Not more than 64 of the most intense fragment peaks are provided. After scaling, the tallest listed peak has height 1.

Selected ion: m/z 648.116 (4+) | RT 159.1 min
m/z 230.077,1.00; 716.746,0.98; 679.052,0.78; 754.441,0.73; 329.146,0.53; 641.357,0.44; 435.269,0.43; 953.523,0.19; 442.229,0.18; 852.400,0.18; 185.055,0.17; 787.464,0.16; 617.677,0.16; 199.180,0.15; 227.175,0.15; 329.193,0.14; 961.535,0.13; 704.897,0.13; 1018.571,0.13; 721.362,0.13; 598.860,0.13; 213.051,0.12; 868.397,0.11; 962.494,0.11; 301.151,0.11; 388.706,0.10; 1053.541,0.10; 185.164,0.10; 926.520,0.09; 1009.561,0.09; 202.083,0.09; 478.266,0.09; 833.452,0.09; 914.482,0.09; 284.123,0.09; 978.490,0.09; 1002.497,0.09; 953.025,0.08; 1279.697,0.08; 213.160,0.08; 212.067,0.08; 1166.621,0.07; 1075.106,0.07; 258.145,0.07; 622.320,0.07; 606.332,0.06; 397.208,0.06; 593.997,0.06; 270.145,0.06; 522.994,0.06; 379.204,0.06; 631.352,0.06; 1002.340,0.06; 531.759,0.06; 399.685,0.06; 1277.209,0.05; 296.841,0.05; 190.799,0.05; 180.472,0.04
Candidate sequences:
* DNVILIAATNRPDVLDSALLRPGR, probable
Modifications: none
Theoretical neutral mass: 2588.4398 Da
Intensity explained: 71%
Bonds covered: 11 of 23
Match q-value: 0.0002
From protein: ATP-dependent zinc metalloprotease FtsH (ftsH-2, Q8KFM5)
Protein positions: 346-369
Order taken from the database: D1-N2, T9-R11, P12-D13, V14-D16, S17-R21, P22-R24
Fragment annotation:
m/z 230.077,1.00 b2; 716.746,0.98 y20^3+; 679.052,0.78 y19^3+; 754.441,0.73 y21^3+; 329.146,0.53 b3; 641.357,0.44 y18^3+; 435.269,0.43 y8^2+; 953.523,0.19 ?; 442.229,0.18 b4; 852.400,0.18 ?; 185.055,0.17 ?; 787.464,0.16 y22^3+; 617.677,0.16 y17^3+; 199.180,0.15 int(IL-CO); 227.175,0.15 int(IL); 329.193,0.14 y3; 961.535,0.13 y18^2+; 704.897,0.13 y13^2+; 1018.571,0.13 ?; 721.362,0.13 ?; 598.860,0.13 y11^2+; 213.051,0.12 b2-NH3; 868.397,0.11 ?; 962.494,0.11 ?; 301.151,0.11 a3; 388.706,0.10 ?; 1053.541,0.10 ?; 185.164,0.10 int(VI-CO); 926.520,0.09 ?; 1009.561,0.09 y19-NH3^2+; 202.083,0.09 a2; 478.266,0.09 ?; 833.452,0.09 ?; 914.482,0.09 ?; 284.123,0.09 ?; 978.490,0.09 ?; 1002.497,0.09 ?; 953.025,0.08 y18-NH3^2+; 1279.697,0.08 ?; 213.160,0.08 int(VI); 212.067,0.08 b2-H2O; 1166.621,0.07 ?; 1075.106,0.07 ?; 258.145,0.07 ?; 622.320,0.07 ?; 606.332,0.06 ?; 397.208,0.06 ?; 593.997,0.06 y16^3+; 270.145,0.06 ?; 522.994,0.06 ?; 379.204,0.06 ?; 631.352,0.06 b12-NH3^2+; 1002.340,0.06 ?; 531.759,0.06 ?; 399.685,0.06 ?; 1277.209,0.05 ?; 296.841,0.05 ?; 190.799,0.05 ?; 180.472,0.04 ?

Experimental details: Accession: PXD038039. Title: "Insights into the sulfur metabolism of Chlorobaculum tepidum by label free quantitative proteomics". This one is from Chlorobaculum tepidum TLS. Protease used: trypsin. Precursors were fragmented using HCD.